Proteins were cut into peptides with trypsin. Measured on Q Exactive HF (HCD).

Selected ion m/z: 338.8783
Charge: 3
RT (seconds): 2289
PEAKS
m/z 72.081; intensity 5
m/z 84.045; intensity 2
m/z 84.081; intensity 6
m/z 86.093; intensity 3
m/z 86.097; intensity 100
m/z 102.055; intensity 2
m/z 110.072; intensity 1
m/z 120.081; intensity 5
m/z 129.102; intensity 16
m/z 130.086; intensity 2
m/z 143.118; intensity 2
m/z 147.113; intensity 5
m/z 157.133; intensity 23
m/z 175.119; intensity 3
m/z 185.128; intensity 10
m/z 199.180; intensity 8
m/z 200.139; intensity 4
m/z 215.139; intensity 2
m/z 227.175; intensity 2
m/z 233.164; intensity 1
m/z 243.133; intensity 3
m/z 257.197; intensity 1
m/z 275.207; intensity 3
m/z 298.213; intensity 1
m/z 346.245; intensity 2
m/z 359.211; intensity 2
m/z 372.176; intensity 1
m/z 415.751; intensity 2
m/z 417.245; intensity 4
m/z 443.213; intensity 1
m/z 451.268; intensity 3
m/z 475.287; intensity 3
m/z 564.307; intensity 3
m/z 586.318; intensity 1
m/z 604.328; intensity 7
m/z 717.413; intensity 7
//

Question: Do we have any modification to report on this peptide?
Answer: Nope.

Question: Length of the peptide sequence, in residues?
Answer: The peptide has 9 residues.

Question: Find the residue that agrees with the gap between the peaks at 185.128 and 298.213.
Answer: With a residue mass of 113.084, leucine or isoleucine (L/I) matches the gap of 113.085.

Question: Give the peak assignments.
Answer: 84.045 imm. E-H2O | 84.081 imm. K-NH3 | 86.097 imm. L/I | 102.055 imm. E | 129.102 y1-H2O | 130.086 y1-NH3 | 147.113 y1 | 157.133 a2 | 185.128 b2 | 199.180 internal-LL-CO | 200.139 internal-AK | 215.139 internal-LE-CO | 227.175 internal-LL | 243.133 internal-LE | 257.197 y2-H2O | 275.207 y2 | 298.213 b3 | 346.245 y3 | 359.211 y6^2 | 372.176 internal-LEE | 415.751 y7^2 | 443.213 internal-LEEA | 451.268 y8^2 | 475.287 y4 | 586.318 y5-H2O | 604.328 y5 | 717.413 y6

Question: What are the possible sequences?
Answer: IALLEEAKK (confidence 0.99)

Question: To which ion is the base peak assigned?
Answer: m/z 86.097 = imm. L/I; the immonium ion of leucine or isoleucine.

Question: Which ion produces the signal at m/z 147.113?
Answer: Ion y1 is the peak at m/z 147.113: the last residue (K), charge 1+.